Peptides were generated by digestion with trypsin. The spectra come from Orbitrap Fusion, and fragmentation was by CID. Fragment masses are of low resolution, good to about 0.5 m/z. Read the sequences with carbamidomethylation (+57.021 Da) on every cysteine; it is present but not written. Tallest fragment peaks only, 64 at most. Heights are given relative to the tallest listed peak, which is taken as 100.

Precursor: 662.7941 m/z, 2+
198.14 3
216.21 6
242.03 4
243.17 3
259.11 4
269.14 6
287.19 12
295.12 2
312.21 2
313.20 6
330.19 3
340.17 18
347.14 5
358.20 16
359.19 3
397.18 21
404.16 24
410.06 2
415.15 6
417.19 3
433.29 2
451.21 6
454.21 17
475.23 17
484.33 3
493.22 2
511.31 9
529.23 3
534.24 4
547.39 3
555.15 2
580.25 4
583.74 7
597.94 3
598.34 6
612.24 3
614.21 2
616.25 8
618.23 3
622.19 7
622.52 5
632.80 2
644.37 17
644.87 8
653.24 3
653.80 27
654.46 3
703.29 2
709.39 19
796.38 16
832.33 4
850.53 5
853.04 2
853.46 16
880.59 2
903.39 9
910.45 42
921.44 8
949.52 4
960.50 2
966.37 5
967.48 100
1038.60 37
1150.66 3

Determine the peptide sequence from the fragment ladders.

Precursor: m/z 662.7941; charge: 2+; neutral mass: 1323.574 Da.

y ladder, starting at 19.018 for water plus a proton, read from the C-terminus:
y? 347.14: +328.12 = a gap, left open
y? 404.16: +57.02 = G
y? 475.23: +71.07 = A
y? 622.19: +146.96 = F
y? 709.39: +87.20 = S
y? 796.38: +86.99 = S
y? 853.46: +57.08 = G
y? 910.45: +56.99 = G
y? 967.48: +57.03 = G
y? 1038.60: +71.12 = A
From the final y ion to the full peptide (MH+): 285.98 = a gap, left open

Starting from a proton (1.007), the b series reads from the N-terminus:
b? 216.21: +215.20 = a gap, perhaps K/Q + S, or N + T
b? 287.19: +70.98 = A
b? 358.20: +71.01 = A
b? 415.15: +56.95 = G
b? 529.23: +114.08 = perhaps N, or G + G
b? 616.25: +87.02 = S
b? 703.29: +87.04 = S
b? 850.53: +147.24 = F
b? 921.44: +70.91 = A
b? 1150.66: +229.22 = a gap, perhaps D + N, or K/Q + T
Taking water and the last b ion from MH+ leaves 155.91 = R

From b 1150.66, y 347.14 and the neutral mass: 172.21 = a gap, perhaps A + T, or D + G

These steps get as far as [215.20]AAGGGSSFAG[172.21]R, leaving the gaps open.

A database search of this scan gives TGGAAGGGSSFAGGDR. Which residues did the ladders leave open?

215.20: TGG, 215.091 by calculation
172.21: GD, 172.048 by calculation
Total: 1323.580 Da calculated, 1323.574 Da from the precursor.

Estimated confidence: 99%
Annotated peaks: 967.48 [y11], 910.45 [y10], 1038.60 [y12], 653.80 [parent-H2O 2+], 404.16 [y4], 397.18 [b6-H2O], 709.39 [y7], 340.17 [b5-H2O], 475.23 [y5], 454.21 [b7-H2O], 358.20 [b5], 853.46 [y9], 796.38 [y8], 287.19 [b4], 511.31 [b8-H2O], 903.39 [b12-H2O], 616.25 [b9], 921.44 [b12], 622.19 [y6], 216.21 [b3], 269.14 [b4-H2O], 415.15 [b6], 598.34 [b9-H2O], 347.14 [y3], 850.53 [b11], 949.52 [y11-H2O], 832.33 [b11-H2O], 259.11 [a4], 359.19 [b5 isotope], 1150.66 [b15], 198.14 [b3-H2O], 484.33 [y11 2+], 529.23 [b8], 703.29 [b10], 960.50 [b13-H2O]